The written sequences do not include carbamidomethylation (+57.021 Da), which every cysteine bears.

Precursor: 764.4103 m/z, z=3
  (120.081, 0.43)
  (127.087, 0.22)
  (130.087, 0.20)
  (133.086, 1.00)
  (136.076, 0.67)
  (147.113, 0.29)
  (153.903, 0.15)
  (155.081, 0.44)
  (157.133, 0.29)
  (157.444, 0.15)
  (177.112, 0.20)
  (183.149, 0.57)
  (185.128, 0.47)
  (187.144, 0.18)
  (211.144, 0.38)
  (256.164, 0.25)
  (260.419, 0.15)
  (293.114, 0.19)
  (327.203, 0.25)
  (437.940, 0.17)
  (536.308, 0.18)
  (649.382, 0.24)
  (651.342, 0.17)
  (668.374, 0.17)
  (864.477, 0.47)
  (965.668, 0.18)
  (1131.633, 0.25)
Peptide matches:
1) LAAALEEYEVAGPITNIEFIK [probable, 90%]
Mods: none
Formula: C106H167N23O33
Theoretical neutral mass: 2290.2097 Da
Explained intensity: 70%
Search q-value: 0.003
From protein: 3-methylcrotonyl-CoA carboxylase subunit alpha (MccA) (KXV57_004123, A0A9P8NIW8)
Position in protein: 442-462
Species: Aspergillus fumigatus
Observed mass: 2290.209 Da
Peak labels: 120.08 immonium F, 127.09 internal GP-CO, 130.09 y1-NH3, 136.08 immonium Y, 147.11 y1, 155.08 internal GP, 157.13 a2, 183.15 internal PI-CO, 185.13 b2, 211.14 internal PI, 256.16 b3, 293.11 internal EY, 327.20 b4, 536.31 y4, 649.38 y5, 864.48 y7, 1131.63 y10

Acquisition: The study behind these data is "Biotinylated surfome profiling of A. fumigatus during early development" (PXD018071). Sample: Aspergillus fumigatus CEA10. Recorded for this sample: strain: CEA10; extract: SDS buffer extract. Digestion protease: trypsin. The spectra were recorded on Q Exactive HF.